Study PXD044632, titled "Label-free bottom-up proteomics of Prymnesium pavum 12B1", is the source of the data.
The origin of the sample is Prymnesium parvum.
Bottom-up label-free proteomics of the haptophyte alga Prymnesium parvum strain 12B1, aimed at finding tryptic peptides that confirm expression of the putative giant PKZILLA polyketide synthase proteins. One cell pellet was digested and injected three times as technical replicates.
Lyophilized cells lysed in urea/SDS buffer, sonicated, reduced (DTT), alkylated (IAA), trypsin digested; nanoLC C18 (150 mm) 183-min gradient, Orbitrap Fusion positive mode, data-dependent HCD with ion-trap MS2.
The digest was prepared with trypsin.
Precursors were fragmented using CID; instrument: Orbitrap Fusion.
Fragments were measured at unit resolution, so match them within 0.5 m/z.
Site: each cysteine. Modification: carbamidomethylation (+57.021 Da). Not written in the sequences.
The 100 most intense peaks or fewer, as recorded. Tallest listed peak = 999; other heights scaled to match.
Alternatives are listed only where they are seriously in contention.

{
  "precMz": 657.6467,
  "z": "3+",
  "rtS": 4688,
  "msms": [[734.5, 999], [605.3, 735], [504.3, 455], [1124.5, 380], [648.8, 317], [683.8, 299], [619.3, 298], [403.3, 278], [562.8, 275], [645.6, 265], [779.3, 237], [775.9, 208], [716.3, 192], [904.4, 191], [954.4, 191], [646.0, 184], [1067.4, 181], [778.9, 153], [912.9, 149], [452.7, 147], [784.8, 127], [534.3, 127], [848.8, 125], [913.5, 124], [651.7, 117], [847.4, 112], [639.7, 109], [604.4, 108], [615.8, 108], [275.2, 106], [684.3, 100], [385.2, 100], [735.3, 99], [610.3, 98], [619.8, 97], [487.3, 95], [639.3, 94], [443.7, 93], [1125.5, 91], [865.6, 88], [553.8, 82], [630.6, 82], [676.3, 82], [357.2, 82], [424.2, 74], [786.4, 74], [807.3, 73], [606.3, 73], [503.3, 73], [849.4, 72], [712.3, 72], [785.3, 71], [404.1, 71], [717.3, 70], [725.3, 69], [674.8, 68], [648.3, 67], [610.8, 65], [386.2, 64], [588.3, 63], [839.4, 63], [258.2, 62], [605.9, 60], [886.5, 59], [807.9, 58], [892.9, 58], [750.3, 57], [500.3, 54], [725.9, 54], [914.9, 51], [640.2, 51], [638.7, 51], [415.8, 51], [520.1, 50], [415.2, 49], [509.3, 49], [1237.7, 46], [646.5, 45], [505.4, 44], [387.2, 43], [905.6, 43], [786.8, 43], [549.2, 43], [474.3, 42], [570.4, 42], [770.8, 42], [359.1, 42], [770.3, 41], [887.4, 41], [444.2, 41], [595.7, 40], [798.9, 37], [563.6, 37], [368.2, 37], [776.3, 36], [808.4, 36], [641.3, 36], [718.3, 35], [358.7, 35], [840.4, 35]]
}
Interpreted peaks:
- 258.2: y2-NH3
- 275.2: y2
- 385.2: y3-H2O
- 403.3: y3
- 404.1: y3 iso1
- 424.2: y7²⁺
- 443.7: y8-H2O²⁺
- 452.7: y8²⁺
- 504.3: y4
- 505.4: y4 iso1
- 509.3: y9²⁺
- 534.3: b9²⁺
- 553.8: b10-H2O²⁺
- 562.8: b10²⁺
- 588.3: y5-NH3
- 605.3: y5
- 610.3: b11-H2O²⁺
- 619.3: b11²⁺
- 651.7: prec-H2O³⁺
- 676.3: b6
- 683.8: b12²⁺
- 716.3: y6-H2O
- 734.5: y6 or b13²⁺
- 775.9: b14-H2O²⁺
- 784.8: b14²⁺
- 839.4: b7
- 840.4: b7 iso1
- 847.4: y7
- 848.8: b15²⁺
- 886.5: y8-H2O
- 892.9: y15²⁺
- 904.4: y8
- 905.6: y8 iso1
- 912.9: b16²⁺
- 954.4: b8
- 1067.4: b9
- 1124.5: b10
- 1125.5: b10 iso1
- 1237.7: b11
Candidate sequences: {"DAMKETYDLGLETTQQK": 0.99}
Mass error: -6.1 ppm
Backbone bonds with an ion: 12 of 16
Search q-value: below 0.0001
Source protein: alanine--glyoxylate transaminase (AB1Y20_022854, A0AB34JE10)
Protein's organism: Prymnesium parvum
Measured neutral mass: 1969.918 Da
Order taken from the database: D1-A2, M3-T6